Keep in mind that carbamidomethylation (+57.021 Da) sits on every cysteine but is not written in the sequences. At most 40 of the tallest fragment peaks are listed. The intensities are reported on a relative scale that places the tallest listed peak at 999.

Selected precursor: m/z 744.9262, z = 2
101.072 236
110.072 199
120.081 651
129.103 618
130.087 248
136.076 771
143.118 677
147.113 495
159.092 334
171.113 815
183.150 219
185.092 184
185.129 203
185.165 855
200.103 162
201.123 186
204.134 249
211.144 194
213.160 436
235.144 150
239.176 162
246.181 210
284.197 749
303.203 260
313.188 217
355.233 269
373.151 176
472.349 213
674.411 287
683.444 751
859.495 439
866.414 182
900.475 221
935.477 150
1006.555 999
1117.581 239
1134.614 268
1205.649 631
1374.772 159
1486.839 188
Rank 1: AVIAQFNASDLLVK
ID confidence: 99%
Other contenders: none
Mods: none
Chemical formula: C68H113N17O20
Theoretical neutral mass: 1487.8348 Da
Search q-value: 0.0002
Source protein: Prohibitin (Tb10.70.2920, Q4FKP3)
Protein's organism: Trypanosoma brucei
Observed mass: 1487.838 Da
What each peak is:
- 101.072: imm. Q
- 120.081: imm. F
- 129.103: y1-18
- 130.087: y1-17
- 143.118: a2
- 147.113: y1
- 171.113: b2
- 185.129: int(IA)
- 185.165: int(VI-28)
- 200.103: int(AQ)
- 213.160: int(VI)
- 246.181: y2
- 284.197: b3
- 313.188: int(IAQ)
- 355.233: b4
- 472.349: y4
- 674.411: y6
- 859.495: y8
- 1006.555: y9
- 1117.581: y10-17
- 1134.614: y10
- 1205.649: y11

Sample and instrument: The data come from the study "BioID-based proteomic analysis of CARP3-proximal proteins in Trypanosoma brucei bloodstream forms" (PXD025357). Organism(s): Trypanosoma brucei. Sample details: material: cells; time: bloodstream form. Digestion protease: trypsin. Measurements were performed with Q Exactive as the instrument. Processing: isotope clusters collapsed and converted to charge 1; other peaks left as measured.